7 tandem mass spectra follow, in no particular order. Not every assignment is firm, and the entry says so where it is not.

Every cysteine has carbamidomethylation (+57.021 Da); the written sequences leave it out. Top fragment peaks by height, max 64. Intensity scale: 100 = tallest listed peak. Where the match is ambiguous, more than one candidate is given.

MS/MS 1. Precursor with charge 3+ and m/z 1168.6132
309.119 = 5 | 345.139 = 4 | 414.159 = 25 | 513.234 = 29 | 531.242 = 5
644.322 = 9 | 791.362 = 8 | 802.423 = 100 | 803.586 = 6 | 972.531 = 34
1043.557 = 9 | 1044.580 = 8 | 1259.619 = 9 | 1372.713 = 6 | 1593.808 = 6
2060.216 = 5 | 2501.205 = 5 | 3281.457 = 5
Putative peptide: [Acetyl]-SSQSVLM[Oxidation]LGAGFVTRPTLDILSEAGIPVTVACR
P(correct): 0.90
Explained intensity: 86% | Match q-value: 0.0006 | Precursor neutral mass: 3502.818 Da | Residues the ladder does not order: S1-Q3, S4-V5, L8-I20, S22-E23, G25-I26, P27-R33
Ions assigned:
b_3: 345.139
b_4-H2O: 414.159
b_5-H2O: 513.234
b_5: 531.242
b_6: 644.322
b_7: 791.362
y_7: 802.423
y_9: 972.531
y_10: 1043.557
y_12: 1259.619
y_13: 1372.713

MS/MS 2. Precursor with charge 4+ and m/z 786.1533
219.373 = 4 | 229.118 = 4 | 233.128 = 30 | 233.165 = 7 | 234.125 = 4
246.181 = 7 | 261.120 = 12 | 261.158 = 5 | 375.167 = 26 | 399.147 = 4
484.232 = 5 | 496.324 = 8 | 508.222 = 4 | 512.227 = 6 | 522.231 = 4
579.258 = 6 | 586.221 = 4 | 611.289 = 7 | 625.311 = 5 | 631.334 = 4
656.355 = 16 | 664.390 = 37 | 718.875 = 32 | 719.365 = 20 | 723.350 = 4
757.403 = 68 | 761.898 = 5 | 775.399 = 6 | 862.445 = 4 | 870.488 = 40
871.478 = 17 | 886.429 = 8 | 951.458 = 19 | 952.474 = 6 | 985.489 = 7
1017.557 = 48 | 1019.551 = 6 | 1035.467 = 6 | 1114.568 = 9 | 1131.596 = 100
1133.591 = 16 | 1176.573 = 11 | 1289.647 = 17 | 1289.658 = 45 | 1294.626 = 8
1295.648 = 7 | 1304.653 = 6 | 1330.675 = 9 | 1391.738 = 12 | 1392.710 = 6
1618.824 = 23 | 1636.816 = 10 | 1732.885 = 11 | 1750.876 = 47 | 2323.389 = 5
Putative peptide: LDVSHQRDPAGLFLSNPYNFLTCHLVK
P(correct): 0.99
Explained intensity: 67% | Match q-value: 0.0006 | Precursor neutral mass: 3140.584 Da | Residues the ladder does not order: L1-D2, V3-H5, Q6-D8, P9-G11, P17-Y18, H24-L25, V26-K27
Ions assigned:
b_2: 229.118
int. LF-CO: 233.165
y_2: 246.181
int. LF: 261.158
int. NPY: 375.167
y_4: 496.324
int. LTCH: 512.227
int. PYNF: 522.231
y_5: 656.355
b_13 2+: 718.875
y_6: 757.403
b_14 2+: 775.399
y_7: 870.488
b_8: 951.458
y_8: 1017.557
y_9-NH3: 1114.568
y_9: 1131.596
b_11: 1176.573
b_12: 1289.658
y_22 2+: 1295.648
y_11: 1391.738
b_15-H2O: 1618.824
b_15: 1636.816
b_16-H2O: 1732.885
b_16: 1750.876

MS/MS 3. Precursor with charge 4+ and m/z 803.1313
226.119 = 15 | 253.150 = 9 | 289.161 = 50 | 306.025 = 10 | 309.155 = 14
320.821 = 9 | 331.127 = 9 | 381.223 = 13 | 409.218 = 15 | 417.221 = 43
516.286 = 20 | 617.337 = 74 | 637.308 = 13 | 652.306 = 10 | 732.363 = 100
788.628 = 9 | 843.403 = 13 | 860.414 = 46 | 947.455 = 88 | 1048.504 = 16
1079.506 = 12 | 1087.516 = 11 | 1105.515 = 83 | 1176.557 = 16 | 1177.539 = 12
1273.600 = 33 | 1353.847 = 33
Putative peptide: SIAHNEGTTPAHTSLGSSTSPAGTSQDTVQGGR
P(correct): 0.90
Explained intensity: 87% | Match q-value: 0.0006 | Precursor neutral mass: 3208.496 Da | Residues the ladder does not order: S1-H4, N5-E6, G7-A11, H12-S20, G31-R33
Ions assigned:
int. PAG: 226.119
y_3: 289.161
int. SQD: 331.127
a_4: 381.223
b_4: 409.218
y_4: 417.221
y_5: 516.286
y_6: 617.337
y_13 2+: 637.308
b_6: 652.306
y_7: 732.363
y_8-NH3: 843.403
y_8: 860.414
y_9: 947.455
y_10: 1048.504
b_11: 1079.506
y_11-H2O: 1087.516
y_11: 1105.515
y_12: 1176.557
y_13: 1273.600

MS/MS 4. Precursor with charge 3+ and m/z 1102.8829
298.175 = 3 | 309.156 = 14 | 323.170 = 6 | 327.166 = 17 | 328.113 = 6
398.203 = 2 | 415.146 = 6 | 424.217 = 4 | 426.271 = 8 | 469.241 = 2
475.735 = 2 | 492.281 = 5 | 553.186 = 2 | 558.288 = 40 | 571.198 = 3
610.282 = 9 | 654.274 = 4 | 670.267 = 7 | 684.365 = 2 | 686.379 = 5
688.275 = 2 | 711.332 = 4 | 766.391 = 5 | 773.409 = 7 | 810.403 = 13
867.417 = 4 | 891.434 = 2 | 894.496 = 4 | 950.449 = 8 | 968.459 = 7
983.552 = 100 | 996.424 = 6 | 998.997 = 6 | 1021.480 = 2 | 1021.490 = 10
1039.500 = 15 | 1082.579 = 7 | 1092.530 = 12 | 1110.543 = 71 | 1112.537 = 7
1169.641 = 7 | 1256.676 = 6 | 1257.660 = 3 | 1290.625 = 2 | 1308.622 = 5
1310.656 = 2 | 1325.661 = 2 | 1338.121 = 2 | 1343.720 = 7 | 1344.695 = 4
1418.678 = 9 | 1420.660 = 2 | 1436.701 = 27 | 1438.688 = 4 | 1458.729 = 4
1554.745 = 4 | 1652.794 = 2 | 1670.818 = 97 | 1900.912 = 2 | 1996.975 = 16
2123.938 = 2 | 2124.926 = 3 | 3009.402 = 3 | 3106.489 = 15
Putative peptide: TVPPQTGETVGTAAPTQPDDSSSVPLSKPGGEKA
P(correct): 0.90
Explained intensity: 62% | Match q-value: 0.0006 | Precursor neutral mass: 3305.627 Da | Residues the ladder does not order: T1-V2, P4-E8, T9-A14, P15-Q17, P18-D19, S23-V24, P25-L26, P29-A34
Ions assigned:
b_3: 298.175
int. PQT-H2O: 309.156
int. PPQ: 323.170
int. PQT: 327.166
int. PDD: 328.113
int. APTQ: 398.203
int. PDDS: 415.146
int. PPQT: 424.217
int. PLSK: 426.271
int. PGGEK: 469.241
y_10 2+: 492.281
y_6: 558.288
int. PPQTGE: 610.282
int. PTQPDD: 654.274
y_7: 686.379
y_8: 773.409
b_8: 810.403
y_18-NH3 2+: 891.434
y_10: 983.552
y_20 2+: 998.997
y_12: 1169.641
y_13: 1256.676
b_14: 1310.656
y_14: 1343.720
y_15: 1458.729
y_17-H2O: 1652.794
y_17: 1670.818
y_20: 1996.975
y_32: 3106.489

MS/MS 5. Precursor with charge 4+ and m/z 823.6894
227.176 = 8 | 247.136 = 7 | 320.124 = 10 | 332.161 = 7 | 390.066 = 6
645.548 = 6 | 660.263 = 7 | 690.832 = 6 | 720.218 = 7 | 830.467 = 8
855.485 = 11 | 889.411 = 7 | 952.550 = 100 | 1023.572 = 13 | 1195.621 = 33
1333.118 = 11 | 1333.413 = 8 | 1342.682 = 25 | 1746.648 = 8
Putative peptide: ILEDNNIHTVVSAIAM[Oxidation]LVFGDAPPEVELIR
P(correct): 0.60
Precursor neutral mass: 3290.728 Da
Ions assigned:
b_2: 227.176
int. FGD: 320.124
int. IAM[Oxidation]: 332.161
y_7: 855.485
y_8: 952.550
y_9: 1023.572
y_11: 1195.621
y_12: 1342.682

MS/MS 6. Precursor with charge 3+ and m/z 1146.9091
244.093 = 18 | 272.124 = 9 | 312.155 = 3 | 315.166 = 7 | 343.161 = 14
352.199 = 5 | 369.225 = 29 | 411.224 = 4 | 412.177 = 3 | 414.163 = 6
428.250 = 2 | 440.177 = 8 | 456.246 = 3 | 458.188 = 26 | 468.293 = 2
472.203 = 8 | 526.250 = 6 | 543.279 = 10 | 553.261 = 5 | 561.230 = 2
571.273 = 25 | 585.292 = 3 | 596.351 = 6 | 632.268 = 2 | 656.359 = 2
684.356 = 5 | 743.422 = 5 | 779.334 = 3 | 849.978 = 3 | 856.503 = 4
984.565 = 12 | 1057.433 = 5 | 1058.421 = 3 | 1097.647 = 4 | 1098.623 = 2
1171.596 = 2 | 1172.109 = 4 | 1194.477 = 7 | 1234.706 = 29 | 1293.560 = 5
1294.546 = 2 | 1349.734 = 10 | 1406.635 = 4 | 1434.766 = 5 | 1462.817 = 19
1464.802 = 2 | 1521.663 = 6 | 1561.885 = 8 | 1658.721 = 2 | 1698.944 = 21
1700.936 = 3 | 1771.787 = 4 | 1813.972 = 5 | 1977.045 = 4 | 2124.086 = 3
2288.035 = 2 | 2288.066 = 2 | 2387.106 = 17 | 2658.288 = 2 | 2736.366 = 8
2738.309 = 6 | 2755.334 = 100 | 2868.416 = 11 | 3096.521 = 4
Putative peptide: DAGVDIIPSNDFAFYDHVLDHIQLFGAVPPR
P(correct): 0.99
Explained intensity: 56% | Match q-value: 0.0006 | Precursor neutral mass: 3437.705 Da | Residues the ladder does not order: D1-G3, S9-A13, G26-A27, P29-R31
Ions assigned:
b_3: 244.093
int. GVD: 272.124
a_4: 315.166
b_4: 343.161
y_3-NH3: 352.199
y_3: 369.225
int. PSND: 414.163
b_5-H2O: 440.177
b_5: 458.188
y_4: 468.293
a_6: 543.279
b_6-H2O: 553.261
int. PSNDF: 561.230
b_6: 571.273
y_6: 596.351
int. PSNDFA: 632.268
a_7: 656.359
b_7: 684.356
y_7: 743.422
y_15 2+: 849.978
y_8: 856.503
y_9: 984.565
y_10: 1097.647
y_11: 1234.706
y_12: 1349.734
y_13: 1462.817
y_14: 1561.885
y_15: 1698.944
y_16: 1813.972
y_17: 1977.045
y_18: 2124.086
y_23: 2658.288

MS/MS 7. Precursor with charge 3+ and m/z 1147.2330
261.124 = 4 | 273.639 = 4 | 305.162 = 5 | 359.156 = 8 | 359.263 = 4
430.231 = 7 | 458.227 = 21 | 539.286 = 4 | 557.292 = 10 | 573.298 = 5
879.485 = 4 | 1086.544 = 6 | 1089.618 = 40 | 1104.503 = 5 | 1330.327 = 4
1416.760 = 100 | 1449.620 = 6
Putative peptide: VTGAEVPTPYAQGLEEM[Oxidation]SFPTEPLIEDYIVK
P(correct): 0.60
Precursor neutral mass: 3438.677 Da
Ions assigned:
int. PY: 261.124
int. TGAE: 359.156
y_3: 359.263
a_5: 430.231
b_5: 458.227
b_6-H2O: 539.286
b_6: 557.292
y_7: 879.485
b_11: 1086.544
y_9: 1089.618
y_12: 1416.760

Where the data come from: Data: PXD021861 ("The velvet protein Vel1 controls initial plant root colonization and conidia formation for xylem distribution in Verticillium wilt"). Species: Verticillium dahliae JR2. Conditions of this sample: strain: JR2; material: mycelium; medium: potato dextrose medium; time: 72 h growth; extract: GFP-Trap affinity pull-down. Proteins were cut into peptides with trypsin. Data were collected on Q Exactive HF. Note that fragments of known charge are reported as if singly charged.